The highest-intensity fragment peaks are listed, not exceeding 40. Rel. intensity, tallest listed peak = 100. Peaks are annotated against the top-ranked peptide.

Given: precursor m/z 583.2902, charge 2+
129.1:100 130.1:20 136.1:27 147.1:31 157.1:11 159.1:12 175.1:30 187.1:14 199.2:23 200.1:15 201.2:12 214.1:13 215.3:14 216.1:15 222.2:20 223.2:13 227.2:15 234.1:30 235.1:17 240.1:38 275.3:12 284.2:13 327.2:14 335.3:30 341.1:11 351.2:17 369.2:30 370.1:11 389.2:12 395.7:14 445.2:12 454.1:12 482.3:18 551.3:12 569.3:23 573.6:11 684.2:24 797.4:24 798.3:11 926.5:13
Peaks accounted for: y1 +K 147.1; y2 +S 234.1; y3 +T 335.3; y5 +SF 569.3; y7 +LD 797.4; y8 +E 926.5; b2 +(-17.03)-QK 240.1; b3 +E 369.2; y1-H2O 129.1; y2-H2O 216.1; y5-H2O 551.3; b3-H2O 351.2; a3 341.1; y4 or b4 482.3; y6 or b6 684.2; y7 13C 798.3
Best hit: (-17.03)-QKELDSFTSK, probability 99%
Modifications: cyclisation to pyroglutamate on the N-terminus
Formula: C51H80N12O19
Precursor error: -0.4 ppm
Intensity explained: 54%
Protein match: Nesprin-1 (Syne1, Q6ZWR6)
Position in protein: 2137-2146
Taxon: Mus musculus
Neutral mass: 1164.566 Da
Order taken from the database: Q1-K2, L4-D5, S6-F7

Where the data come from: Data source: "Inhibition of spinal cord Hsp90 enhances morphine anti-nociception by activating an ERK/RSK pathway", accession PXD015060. Material from Mus musculus was analysed. Conditions of this sample: material: spinal cord lysate; extract: SDS-PAGE gel slice, in-gel trypsin digest. MS instrument: Orbitrap Fusion Lumos. Fragment m/z values are accurate only to about 0.5.